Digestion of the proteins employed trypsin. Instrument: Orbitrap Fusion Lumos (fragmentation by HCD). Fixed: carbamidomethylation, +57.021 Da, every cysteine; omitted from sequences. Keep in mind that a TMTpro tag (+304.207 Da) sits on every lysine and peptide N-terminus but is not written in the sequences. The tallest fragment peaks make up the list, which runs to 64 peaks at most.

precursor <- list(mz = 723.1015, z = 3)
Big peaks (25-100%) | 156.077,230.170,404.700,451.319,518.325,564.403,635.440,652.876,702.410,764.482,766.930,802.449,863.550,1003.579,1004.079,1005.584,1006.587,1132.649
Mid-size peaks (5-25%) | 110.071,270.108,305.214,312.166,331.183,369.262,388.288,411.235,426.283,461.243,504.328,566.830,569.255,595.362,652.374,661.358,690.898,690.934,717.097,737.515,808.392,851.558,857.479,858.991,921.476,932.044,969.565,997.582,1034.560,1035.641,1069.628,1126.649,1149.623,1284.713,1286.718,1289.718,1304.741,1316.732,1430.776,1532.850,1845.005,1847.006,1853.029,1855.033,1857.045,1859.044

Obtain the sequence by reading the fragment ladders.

Precursor neutral mass is 2166.283 Da (m/z 723.1015, charge state 3+).

For the y series, read from the C-terminus and start from water plus a proton (19.018):
y1 451.319: +432.301 = K(+304.21)
y2 564.403: +113.084 = L/I
y3 635.440: +71.037 = A
y4 764.482: +129.042 = E
y5 863.550: +99.068 = V
y 1132.649: +269.099 = a gap (residues unknown)
y 1316.732: +184.083 = possibly P + S
y 1430.776: +114.044 = tentatively N, or G + G
Remainder from the last y ion to MH+: 736.51 = K(+304.21) with the terminal +304.21

b ladder as read from the N-terminus, with a proton (1.007) as the base:
b1 737.515: +736.508 = K(+304.21) with the terminal +304.21
b 851.558: +114.043 = tentatively N, or G + G
b 1035.641: +184.083 = possibly P + S
b 1304.741: +269.100 = a gap (residues unknown)
b 1532.850: +228.109 = possibly D + L/I, or E + V, or M + P
What is left from the last b ion to MH+ less water: 616.43 = a gap (residues unknown)

Combined: K[114.043][184.083][269.100]VEALK. These steps give only the mass of each gap. Read L as L or I.

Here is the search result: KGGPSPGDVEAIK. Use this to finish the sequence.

Gap 114.043 -> GG (114.043)
Gap 184.083 -> PS (184.085)
Gap 269.100 -> PGD (269.101)
Its calculated mass is 2166.283 Da, and the precursor gives 2166.283.

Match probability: 99%
Interpreted peaks: internal PGD (270.108), whole tag (305.214), b1^2 (369.262), b3^2 (426.283), y1 (451.319), b5^2 (518.325), y2 (564.403), y8^2 (566.830), internal PGDVEA (569.255), b7^2 (595.362), y3 (635.440), b8^2 (652.876), b9^2 (702.410), precursor-H2O^3 (717.097), b1 (737.515), y4 (764.482), b10^2 (766.930), b11^2 (802.449), b3 (851.558), b12^2 (858.991), y5 (863.550), b5 (1035.641), y8 (1132.649), b8 (1304.741), y10 (1316.732), y12 (1430.776), b10 (1532.850)